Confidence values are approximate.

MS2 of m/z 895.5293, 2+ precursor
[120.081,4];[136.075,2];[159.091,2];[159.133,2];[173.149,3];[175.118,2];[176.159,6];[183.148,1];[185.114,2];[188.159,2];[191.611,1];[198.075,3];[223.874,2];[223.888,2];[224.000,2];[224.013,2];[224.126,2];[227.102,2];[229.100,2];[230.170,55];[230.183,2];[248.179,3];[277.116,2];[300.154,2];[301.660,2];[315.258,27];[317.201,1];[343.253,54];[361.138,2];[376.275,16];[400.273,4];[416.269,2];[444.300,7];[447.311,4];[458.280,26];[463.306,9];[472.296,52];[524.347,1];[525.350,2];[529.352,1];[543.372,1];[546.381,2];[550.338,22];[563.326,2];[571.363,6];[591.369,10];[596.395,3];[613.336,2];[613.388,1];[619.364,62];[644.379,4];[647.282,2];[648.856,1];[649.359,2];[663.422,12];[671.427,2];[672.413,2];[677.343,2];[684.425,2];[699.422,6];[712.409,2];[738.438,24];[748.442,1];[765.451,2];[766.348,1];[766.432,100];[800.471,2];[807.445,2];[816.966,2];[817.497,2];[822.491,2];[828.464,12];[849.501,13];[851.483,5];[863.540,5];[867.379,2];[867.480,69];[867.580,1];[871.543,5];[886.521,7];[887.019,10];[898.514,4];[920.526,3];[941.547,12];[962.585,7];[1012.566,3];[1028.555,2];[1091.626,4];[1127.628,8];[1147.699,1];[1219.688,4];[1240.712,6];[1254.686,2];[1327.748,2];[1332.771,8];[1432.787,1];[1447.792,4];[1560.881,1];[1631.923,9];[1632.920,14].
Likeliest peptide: (+229.16)-IDLQELWISSK(+229.16) 99%
PTMs: a TMT 6/10/11-plex tag on the N-terminus and a TMT 6/10/11-plex tag on K11
Theoretical neutral mass: 1789.0391 Da
Mass error: +2.7 ppm
Explained intensity: 41%
Backbone bonds with an ion: 10 of 10
Observed mass: 1789.044 Da
What each peak is:
ion	m/z
imm. W	159.091
tag ion	230.170
a1	315.258
b1	343.253
y1	376.275
b2	458.280
y2	463.306
a3	543.372
y3	550.338
b3	571.363
y4	663.422
a4	671.427
b4	699.422
a5	800.471
b5	828.464
y5	849.501
parent-H2O²⁺	886.521
parent-NH3²⁺	887.019
b6	941.547
y6	962.585
y7	1091.626
b7	1127.628
y8	1219.688
b8	1240.712
b9	1327.748
y9	1332.771
y10	1447.792

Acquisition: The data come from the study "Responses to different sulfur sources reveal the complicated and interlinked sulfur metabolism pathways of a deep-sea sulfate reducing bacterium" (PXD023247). The sample was taken from Oceanidesulfovibrio marinus. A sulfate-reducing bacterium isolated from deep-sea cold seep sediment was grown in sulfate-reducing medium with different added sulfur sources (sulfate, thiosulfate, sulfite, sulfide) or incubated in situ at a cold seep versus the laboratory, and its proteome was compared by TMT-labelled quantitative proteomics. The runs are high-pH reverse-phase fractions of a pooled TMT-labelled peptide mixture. Experimental condition: run type: fraction series; strain: CS1; material: cells. Cleavage enzyme: trypsin. Precursors were fragmented using HCD; instrument: Q Exactive Plus.